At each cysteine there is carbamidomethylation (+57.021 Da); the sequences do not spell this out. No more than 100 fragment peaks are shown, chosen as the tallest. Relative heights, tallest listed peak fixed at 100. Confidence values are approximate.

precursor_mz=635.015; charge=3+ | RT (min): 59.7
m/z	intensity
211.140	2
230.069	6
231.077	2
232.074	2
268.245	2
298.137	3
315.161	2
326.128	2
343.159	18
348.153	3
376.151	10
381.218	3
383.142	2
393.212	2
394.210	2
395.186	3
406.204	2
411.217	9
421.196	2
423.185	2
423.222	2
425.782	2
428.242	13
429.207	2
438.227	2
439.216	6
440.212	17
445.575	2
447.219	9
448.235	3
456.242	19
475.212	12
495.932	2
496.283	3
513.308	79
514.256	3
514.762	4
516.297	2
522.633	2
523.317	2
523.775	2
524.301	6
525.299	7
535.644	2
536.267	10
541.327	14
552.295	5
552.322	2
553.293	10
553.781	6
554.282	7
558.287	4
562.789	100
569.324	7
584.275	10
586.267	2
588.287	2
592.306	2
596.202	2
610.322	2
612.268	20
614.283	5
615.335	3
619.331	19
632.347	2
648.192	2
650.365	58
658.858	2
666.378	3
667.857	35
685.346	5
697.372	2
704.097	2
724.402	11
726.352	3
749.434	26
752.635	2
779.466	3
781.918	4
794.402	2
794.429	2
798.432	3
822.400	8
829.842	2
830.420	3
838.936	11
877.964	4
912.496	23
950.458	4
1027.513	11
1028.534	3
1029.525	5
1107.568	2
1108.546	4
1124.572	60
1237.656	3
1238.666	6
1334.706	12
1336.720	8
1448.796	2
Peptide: LLNN(+0.98)LPLPDYVHPQLR
Est. probability: 65%
Other candidates: LLN(+0.98)NLPLPDYVHPQLR, probability 30%
The fragments leave the site open.
Peak labels (first sequence): int LP 211.140, int LNN(+0.98) 343.159, int PLPD 423.222, a4 428.242, b4-H2O 438.227, b4-NH3 439.216, int NN(+0.98)LP 440.212, y7-NH3(2+) 448.235, b4 456.242, int PDYV 475.212, y4-NH3 496.283, y4 513.308, a5 541.327, b5-NH3 552.295, y9-H2O(2+) 553.781, y9-NH3(2+) 554.282, y9(2+) 562.789, b5 569.324, y10-H2O(2+) 610.322, int PDYVH 612.268, y10(2+) 619.331, y5 650.365, y11-H2O(2+) 658.858, b6 666.378, y11(2+) 667.857, int PLPDYV 685.346, y12(2+) 724.402, y6 749.434, b7 779.466, y13(2+) 781.918, y14-NH3(2+) 830.420, y14(2+) 838.936, y7 912.496, y8 1027.513, y9 1124.572, y10 1237.656, y11 1334.706

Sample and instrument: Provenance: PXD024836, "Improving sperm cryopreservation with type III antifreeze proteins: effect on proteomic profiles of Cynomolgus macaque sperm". Sample details: organism: Macaca fascicularis; material: sperm. The protease used was trypsin. Instrument | timsTOF Pro.